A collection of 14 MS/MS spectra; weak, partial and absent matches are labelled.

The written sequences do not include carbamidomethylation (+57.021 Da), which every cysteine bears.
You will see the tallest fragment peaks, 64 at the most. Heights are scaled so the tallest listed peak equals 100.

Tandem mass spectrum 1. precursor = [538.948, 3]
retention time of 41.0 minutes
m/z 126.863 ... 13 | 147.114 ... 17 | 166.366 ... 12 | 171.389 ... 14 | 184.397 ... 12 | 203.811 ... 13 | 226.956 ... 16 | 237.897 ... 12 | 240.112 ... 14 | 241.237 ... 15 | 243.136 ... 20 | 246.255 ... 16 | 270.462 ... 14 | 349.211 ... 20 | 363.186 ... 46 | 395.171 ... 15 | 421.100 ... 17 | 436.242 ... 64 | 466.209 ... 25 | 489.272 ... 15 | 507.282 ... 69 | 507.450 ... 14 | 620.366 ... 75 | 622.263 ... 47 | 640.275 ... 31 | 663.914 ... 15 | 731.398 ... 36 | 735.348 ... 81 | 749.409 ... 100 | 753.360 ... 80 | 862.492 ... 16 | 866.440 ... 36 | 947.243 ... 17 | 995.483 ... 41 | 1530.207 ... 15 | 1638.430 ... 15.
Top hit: no reliable match

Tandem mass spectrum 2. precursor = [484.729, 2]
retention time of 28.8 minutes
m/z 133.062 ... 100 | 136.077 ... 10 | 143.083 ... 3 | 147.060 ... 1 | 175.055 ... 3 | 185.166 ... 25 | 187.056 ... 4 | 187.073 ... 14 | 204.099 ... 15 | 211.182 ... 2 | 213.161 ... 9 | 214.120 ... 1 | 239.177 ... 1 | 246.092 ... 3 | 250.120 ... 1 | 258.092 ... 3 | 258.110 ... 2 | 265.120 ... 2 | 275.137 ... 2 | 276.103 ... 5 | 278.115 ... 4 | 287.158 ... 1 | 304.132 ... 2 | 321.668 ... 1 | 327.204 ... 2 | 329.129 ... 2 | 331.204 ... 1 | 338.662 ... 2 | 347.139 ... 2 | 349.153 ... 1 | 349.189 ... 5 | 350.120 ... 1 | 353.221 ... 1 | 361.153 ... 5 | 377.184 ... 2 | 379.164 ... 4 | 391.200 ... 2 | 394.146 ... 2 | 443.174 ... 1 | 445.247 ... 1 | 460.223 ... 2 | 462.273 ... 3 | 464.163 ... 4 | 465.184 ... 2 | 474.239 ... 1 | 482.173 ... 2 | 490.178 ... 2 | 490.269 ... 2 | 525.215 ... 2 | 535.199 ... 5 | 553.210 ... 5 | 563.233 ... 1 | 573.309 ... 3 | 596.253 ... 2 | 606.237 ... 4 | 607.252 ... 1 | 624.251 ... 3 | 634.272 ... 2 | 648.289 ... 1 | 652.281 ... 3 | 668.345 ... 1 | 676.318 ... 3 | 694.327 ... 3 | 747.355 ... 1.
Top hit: unidentified

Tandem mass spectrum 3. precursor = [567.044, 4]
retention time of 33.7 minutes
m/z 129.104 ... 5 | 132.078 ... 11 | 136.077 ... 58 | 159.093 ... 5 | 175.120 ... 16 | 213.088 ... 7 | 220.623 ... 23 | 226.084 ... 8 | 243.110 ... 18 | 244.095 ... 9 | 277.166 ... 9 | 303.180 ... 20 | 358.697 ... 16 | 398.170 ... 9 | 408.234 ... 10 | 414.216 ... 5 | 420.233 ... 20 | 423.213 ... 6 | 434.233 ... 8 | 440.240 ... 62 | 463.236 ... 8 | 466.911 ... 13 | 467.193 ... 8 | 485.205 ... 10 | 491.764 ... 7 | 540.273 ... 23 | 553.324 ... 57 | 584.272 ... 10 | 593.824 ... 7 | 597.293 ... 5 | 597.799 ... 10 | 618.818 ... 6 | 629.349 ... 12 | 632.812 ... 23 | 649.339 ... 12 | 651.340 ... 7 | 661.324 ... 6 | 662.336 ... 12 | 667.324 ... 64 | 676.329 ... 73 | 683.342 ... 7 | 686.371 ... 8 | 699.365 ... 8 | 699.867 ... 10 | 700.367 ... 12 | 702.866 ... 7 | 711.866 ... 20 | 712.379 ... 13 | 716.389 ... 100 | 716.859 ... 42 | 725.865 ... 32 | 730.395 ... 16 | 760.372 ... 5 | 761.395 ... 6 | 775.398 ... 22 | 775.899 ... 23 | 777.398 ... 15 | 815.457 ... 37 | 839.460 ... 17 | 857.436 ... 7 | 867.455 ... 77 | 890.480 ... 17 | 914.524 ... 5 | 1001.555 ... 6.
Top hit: unassigned

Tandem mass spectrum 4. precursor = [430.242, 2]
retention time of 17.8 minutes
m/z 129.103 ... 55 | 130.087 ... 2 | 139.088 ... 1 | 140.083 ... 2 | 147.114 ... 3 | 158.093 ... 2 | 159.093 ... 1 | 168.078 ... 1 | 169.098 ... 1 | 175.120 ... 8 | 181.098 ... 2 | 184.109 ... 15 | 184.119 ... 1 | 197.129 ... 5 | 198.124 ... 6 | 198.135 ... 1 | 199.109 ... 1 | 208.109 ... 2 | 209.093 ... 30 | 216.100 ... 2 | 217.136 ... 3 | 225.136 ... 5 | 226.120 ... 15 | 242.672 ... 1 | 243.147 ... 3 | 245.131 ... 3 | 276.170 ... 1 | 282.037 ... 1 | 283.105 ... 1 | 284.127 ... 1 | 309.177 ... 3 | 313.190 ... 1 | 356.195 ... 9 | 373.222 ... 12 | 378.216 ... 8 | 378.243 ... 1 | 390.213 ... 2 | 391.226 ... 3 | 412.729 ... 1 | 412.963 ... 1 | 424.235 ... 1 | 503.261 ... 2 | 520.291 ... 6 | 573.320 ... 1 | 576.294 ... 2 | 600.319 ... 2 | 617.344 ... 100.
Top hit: unknown

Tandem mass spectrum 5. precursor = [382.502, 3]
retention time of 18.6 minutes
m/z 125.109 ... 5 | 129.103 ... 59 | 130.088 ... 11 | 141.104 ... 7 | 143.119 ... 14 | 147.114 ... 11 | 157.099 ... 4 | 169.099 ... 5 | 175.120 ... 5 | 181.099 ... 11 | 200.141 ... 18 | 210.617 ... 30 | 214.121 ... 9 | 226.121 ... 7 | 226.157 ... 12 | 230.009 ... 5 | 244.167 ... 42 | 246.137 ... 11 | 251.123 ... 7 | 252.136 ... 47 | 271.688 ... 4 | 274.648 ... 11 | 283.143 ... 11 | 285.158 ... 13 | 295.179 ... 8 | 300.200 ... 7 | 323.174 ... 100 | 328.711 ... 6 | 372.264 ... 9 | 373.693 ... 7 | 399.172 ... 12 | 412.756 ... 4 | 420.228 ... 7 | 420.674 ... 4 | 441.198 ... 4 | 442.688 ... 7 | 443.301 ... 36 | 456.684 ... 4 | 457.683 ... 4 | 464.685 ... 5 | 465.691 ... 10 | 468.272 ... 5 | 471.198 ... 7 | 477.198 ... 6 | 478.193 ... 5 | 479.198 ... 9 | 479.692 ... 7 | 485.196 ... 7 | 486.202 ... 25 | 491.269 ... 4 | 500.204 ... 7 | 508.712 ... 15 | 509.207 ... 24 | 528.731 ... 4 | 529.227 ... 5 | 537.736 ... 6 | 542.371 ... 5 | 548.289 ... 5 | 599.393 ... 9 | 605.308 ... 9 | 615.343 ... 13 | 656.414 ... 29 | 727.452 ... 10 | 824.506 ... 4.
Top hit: unidentified

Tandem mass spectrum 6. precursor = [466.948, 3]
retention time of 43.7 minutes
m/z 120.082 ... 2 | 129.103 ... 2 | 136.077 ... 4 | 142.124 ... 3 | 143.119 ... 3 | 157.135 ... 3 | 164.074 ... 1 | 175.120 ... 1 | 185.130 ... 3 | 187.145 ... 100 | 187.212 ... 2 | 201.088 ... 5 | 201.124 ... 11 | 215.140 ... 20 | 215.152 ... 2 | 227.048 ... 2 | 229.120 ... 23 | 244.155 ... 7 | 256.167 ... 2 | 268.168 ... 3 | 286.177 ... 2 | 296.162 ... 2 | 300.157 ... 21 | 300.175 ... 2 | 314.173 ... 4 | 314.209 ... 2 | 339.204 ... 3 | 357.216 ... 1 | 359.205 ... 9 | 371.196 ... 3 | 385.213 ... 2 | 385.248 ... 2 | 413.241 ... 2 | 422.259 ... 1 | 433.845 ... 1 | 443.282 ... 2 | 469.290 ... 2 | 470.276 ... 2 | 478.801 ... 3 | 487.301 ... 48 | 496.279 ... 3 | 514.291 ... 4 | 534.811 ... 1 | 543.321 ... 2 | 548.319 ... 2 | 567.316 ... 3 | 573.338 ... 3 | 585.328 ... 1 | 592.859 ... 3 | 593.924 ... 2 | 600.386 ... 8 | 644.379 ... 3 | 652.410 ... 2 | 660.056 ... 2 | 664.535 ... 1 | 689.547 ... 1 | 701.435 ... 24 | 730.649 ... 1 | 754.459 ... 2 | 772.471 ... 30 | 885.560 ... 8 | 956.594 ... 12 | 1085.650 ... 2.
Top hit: no confident match

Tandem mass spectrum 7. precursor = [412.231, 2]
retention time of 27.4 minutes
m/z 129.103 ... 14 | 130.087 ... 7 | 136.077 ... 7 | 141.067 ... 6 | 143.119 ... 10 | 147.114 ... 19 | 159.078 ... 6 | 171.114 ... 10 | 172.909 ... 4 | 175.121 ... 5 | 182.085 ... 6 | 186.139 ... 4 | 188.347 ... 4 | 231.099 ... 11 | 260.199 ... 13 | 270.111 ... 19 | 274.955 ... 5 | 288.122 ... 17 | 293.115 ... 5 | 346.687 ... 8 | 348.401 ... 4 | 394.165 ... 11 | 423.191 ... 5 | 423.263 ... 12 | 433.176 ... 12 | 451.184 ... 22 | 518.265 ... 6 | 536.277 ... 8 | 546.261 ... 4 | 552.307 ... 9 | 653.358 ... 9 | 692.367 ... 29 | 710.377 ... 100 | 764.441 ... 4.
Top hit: IGTEYIK
Assignment confidence: secure, 98%
Other contenders: none found
Mods: none | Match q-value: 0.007 | Taxon: Trichoplusia ni
Annotated peaks:
m/z 129.103 ... 14 <y(1)-H2O> | 130.087 ... 7 <y(1)-NH3> | 136.077 ... 7 <Imm-Y> | 141.067 ... 6 <int(GT-H2O)> | 143.119 ... 10 <a(2)> | 147.114 ... 19 <y(1)> | 159.078 ... 6 <int(GT)> | 171.114 ... 10 <b(2)> | 172.909 ... 4 <unknown> | 175.121 ... 5 <unknown> | 182.085 ... 6 <unknown> | 186.139 ... 4 <unknown> | 188.347 ... 4 <unknown> | 231.099 ... 11 <int(TE)> | 260.199 ... 13 <y(2)> | 270.111 ... 19 <int(GTE-H2O)> | 274.955 ... 5 <unknown> | 288.122 ... 17 <int(GTE)> | 293.115 ... 5 <int(EY)> | 346.687 ... 8 <y(6)-H2O 2+> | 348.401 ... 4 <unknown> | 394.165 ... 11 <int(TEY)> | 423.191 ... 5 <unknown> | 423.263 ... 12 <y(3)> | 433.176 ... 12 <unknown> | 451.184 ... 22 <int(GTEY)> | 518.265 ... 6 <unknown> | 536.277 ... 8 <unknown> | 546.261 ... 4 <b(5)-H2O> | 552.307 ... 9 <y(4)> | 653.358 ... 9 <y(5)> | 692.367 ... 29 <y(6)-H2O> | 710.377 ... 100 <y(6)> | 764.441 ... 4 <unknown>.

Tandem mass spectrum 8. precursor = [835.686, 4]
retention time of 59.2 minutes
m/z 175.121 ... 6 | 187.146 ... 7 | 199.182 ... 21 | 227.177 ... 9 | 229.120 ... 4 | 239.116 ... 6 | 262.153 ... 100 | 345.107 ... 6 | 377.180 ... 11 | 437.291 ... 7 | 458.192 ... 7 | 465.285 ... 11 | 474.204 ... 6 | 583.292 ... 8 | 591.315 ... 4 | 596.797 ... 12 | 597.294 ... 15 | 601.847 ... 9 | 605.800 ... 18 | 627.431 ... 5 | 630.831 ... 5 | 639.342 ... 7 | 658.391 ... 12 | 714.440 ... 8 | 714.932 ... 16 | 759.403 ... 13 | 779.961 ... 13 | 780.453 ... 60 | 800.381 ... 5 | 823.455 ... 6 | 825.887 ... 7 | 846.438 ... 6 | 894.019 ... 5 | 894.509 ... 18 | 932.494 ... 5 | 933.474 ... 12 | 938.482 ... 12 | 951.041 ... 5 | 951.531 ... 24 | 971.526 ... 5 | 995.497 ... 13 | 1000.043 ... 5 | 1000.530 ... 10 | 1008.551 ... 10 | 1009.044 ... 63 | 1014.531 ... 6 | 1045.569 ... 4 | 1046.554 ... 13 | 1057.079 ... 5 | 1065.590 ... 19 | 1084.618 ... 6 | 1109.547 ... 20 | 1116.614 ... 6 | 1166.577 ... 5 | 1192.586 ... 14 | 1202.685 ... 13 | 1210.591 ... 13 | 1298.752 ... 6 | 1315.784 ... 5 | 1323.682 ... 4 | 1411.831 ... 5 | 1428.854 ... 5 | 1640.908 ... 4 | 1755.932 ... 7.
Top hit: unidentified

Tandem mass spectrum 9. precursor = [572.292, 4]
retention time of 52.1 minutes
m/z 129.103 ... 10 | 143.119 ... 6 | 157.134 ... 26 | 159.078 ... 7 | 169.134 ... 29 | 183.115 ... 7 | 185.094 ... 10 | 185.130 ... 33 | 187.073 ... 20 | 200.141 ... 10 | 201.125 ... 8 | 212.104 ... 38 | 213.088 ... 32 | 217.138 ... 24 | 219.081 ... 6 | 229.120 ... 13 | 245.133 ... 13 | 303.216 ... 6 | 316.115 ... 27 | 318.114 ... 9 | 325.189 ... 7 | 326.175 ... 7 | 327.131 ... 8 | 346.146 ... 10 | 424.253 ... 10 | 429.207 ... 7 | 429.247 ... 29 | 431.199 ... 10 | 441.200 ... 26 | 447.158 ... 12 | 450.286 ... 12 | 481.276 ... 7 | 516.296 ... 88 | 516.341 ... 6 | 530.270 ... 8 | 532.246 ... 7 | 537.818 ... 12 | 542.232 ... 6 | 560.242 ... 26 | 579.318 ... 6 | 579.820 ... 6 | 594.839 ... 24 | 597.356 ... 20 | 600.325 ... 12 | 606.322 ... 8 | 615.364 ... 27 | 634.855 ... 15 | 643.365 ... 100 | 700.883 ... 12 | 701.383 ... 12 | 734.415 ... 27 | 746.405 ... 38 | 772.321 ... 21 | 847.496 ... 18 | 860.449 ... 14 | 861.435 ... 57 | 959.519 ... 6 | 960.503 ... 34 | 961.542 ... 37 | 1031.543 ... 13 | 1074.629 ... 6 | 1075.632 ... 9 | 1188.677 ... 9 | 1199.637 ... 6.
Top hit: no reliable match

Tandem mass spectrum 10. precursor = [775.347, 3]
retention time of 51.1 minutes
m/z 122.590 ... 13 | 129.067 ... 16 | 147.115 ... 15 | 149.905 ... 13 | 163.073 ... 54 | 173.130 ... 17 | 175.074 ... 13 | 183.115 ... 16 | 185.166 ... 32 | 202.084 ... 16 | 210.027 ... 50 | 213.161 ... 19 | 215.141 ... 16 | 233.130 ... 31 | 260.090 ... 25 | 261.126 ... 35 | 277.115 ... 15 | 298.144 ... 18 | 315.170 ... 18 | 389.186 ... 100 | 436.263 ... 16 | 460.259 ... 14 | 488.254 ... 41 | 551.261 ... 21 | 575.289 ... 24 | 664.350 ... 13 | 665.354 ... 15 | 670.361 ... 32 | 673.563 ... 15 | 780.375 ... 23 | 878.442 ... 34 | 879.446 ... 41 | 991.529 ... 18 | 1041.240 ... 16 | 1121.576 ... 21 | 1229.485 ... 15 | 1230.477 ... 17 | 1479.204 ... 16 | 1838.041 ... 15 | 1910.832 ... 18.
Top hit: no confident match

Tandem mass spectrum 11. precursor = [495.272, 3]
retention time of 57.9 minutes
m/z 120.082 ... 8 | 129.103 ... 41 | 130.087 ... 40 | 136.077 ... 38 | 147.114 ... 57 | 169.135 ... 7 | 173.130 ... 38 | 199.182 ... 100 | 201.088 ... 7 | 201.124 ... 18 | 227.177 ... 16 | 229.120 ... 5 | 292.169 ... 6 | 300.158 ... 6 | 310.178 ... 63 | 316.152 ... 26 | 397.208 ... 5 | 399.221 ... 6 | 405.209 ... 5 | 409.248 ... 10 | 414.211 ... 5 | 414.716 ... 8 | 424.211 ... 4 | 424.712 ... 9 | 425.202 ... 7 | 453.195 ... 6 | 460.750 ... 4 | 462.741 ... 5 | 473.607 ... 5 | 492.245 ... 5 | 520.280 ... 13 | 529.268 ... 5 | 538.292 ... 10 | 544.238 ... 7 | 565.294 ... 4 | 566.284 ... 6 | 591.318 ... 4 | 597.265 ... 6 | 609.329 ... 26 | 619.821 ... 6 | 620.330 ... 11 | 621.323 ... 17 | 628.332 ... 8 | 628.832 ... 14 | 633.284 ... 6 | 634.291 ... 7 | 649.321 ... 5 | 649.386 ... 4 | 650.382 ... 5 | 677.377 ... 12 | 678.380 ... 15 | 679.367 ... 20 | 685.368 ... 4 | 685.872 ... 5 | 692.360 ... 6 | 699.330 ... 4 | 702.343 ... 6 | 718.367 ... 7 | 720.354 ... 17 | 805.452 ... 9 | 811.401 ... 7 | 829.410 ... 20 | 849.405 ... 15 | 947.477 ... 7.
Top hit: no confident match

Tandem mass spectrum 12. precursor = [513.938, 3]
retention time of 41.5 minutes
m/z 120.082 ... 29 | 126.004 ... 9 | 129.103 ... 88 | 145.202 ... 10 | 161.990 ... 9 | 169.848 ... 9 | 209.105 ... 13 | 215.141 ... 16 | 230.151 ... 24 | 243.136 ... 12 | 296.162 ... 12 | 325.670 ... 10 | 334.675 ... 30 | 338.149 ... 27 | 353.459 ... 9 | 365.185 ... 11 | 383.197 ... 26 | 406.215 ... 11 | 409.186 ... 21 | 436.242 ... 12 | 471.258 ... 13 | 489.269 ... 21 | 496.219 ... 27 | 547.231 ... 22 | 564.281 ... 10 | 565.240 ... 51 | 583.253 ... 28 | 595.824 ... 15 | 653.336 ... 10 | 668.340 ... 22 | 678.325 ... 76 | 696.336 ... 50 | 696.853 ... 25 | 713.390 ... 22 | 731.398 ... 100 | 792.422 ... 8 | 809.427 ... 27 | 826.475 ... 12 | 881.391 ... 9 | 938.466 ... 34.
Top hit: unassigned

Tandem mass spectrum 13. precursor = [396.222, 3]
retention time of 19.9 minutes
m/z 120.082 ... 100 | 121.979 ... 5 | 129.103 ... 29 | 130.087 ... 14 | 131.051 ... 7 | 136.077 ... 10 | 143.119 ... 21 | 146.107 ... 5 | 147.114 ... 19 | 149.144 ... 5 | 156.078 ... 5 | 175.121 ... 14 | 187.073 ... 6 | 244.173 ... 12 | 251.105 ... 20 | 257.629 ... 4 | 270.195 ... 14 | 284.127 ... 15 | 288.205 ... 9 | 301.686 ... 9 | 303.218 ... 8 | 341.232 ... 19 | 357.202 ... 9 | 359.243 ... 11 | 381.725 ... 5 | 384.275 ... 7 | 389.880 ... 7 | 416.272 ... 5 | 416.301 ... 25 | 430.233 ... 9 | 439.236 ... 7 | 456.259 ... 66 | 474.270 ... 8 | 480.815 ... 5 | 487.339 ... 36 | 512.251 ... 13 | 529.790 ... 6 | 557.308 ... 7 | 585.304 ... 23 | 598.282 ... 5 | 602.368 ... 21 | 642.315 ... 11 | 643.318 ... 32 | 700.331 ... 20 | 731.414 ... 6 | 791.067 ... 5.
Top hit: unassigned

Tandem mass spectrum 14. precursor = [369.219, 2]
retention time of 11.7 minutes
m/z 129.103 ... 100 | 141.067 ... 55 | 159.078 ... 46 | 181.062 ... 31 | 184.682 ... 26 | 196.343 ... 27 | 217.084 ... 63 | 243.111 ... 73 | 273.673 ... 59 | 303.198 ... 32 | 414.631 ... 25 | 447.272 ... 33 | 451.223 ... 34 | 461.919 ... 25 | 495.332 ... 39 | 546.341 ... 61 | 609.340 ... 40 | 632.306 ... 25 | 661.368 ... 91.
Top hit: no peptide assigned

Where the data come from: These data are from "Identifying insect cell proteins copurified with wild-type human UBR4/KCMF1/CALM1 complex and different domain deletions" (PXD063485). Taxon: Trichoplusia ni. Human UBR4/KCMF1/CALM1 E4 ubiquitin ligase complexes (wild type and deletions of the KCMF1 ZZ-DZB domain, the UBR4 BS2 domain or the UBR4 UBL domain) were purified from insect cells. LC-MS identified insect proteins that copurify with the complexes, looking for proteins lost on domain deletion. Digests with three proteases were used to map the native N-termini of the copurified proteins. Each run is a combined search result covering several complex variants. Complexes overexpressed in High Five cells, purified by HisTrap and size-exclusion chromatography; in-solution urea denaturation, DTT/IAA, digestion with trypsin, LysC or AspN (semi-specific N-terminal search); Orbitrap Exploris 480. Conditions of this sample: strain: High Five cells; material: purified recombinant human UBR4/KCMF1/CALM1 complex with copurified insect proteins; extract: HisTrap affinity and size-exclusion purification. Digestion enzyme: trypsin. MS instrument: Orbitrap Exploris 480 | fragmentation: HCD.